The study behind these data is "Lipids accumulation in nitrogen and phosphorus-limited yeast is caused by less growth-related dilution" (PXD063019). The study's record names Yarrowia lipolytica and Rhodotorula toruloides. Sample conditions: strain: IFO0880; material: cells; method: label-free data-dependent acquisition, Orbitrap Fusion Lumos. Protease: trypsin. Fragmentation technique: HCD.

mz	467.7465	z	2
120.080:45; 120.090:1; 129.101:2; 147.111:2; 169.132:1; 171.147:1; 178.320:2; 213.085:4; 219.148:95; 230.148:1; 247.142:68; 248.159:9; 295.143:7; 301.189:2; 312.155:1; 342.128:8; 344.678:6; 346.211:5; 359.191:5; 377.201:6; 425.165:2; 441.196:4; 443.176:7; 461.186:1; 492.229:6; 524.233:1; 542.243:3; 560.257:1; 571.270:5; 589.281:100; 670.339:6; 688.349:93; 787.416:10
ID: FVVPDETK (confidence 0.99)
PTMs: none; Formula: C43H67N9O14; Calculated mass: 933.4807 Da; Mass error: -2.5 ppm; Bond coverage: 7 of 7; Stretches of unproven order: none
What each peak is:
* 120.08 = F immonium
* 129.10 = y(1)-H2O
* 147.11 = y(1)
* 213.09 = PD internal
* 219.15 = a(2)
* 230.15 = y(2)-H2O
* 247.14 = b(2)
* 248.16 = y(2)
* 295.14 = y(5) 2+
* 312.16 = VPD internal
* 342.13 = PDE internal
* 344.68 = y(6) 2+
* 346.21 = b(3)
* 359.19 = y(3)-H2O
* 377.20 = y(3)
* 441.20 = VPDE internal
* 443.18 = PDET internal
* 492.23 = y(4)
* 571.27 = y(5)-H2O
* 589.28 = y(5)
* 670.34 = y(6)-H2O
* 688.35 = y(6)
* 787.42 = y(7)